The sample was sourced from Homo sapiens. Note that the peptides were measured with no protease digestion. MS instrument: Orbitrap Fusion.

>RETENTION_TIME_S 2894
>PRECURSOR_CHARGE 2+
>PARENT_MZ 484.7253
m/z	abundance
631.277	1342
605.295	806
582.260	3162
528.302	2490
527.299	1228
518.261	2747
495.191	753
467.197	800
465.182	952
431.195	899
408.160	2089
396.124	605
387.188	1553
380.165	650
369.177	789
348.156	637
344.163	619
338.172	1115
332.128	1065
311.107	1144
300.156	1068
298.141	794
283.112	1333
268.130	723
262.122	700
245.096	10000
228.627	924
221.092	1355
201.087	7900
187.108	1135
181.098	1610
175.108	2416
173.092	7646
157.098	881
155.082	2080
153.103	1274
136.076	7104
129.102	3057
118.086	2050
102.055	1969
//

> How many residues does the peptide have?
9 residues long.

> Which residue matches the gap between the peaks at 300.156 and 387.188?
Gap 87.032: serine (S), residue mass 87.032.

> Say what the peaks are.
118.086 is y1, 175.108 is y2, 338.172 is y3, 582.260 is y5, 201.087 is b2, 300.156 is b3, 387.188 is b4, 631.277 is b6, 157.098 is y2-H2O, 467.197 is y4-H2O, 518.261 is y5-CH4SO, 605.295 is y6-CH4SO, 369.177 is b4-H2O, 173.092 is a2, 187.108 is VS internal, 221.092 is YG internal, 245.096 is PM[Oxidation] internal, 283.112 is M[Oxidation]Y-CO internal, 311.107 is M[Oxidation]Y internal, 332.128 is SPM[Oxidation] internal, 408.160 is PM[Oxidation]Y internal, 431.195 is VSPM[Oxidation] internal, 465.182 is PM[Oxidation]YG internal, 495.191 is SPM[Oxidation]Y internal, 102.055 is E immonium, 136.076 is Y immonium

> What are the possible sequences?
AEVSPM[Oxidation]YGV
Confidence: secure

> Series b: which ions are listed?
b2, b3, b4 and b6.

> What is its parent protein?
Growth hormone-inducible transmembrane protein (GHITM, Q9H3K2), residues 302 to 310.